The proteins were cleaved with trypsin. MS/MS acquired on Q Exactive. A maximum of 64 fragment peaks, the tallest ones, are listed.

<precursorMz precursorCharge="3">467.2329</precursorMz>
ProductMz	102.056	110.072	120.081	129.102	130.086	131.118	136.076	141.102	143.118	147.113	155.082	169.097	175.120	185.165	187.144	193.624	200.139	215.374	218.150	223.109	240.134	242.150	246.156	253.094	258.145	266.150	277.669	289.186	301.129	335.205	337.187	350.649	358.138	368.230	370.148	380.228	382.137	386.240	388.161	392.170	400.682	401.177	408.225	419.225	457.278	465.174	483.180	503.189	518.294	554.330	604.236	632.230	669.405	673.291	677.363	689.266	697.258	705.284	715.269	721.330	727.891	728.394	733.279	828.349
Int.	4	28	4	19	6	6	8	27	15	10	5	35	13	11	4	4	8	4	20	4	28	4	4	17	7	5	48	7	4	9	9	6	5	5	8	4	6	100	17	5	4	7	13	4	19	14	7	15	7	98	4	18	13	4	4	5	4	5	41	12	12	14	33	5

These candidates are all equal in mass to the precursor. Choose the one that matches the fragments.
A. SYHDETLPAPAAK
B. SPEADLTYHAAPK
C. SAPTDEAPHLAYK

Answer: A
Matched ions (b and y): 12 for A, 3 for B and 1 for C.

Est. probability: 0.99
Peaks accounted for: Imm-E 102.056 | Imm-H 110.072 | y1-H2O+ 129.102 | y1-NH3+ 130.086 | Imm-Y 136.076 | int PA-CO 141.102 | y1+ 147.113 | int PA 169.097 | y4++ 193.624 | y2-H2O+ 200.139 | y2+ 218.150 | a2+ 223.109 | int APA 240.134 | int HD 253.094 | int PAP 266.150 | y6++ 277.669 | y3+ 289.186 | int YH 301.129 | int PAPA 337.187 | b6-H2O++ 358.138 | y4-H2O+ 368.230 | b3-H2O+ 370.148 | int HDE 382.137 | y4+ 386.240 | b3+ 388.161 | int PAPAA 408.225 | y5+ 457.278 | int HDET 483.180 | b4+ 503.189 | y6+ 554.330 | a5+ 604.236 | b5+ 632.230 | a6+ 705.284 | b6-H2O+ 715.269 | b6+ 733.279 | b7-H2O+ 828.349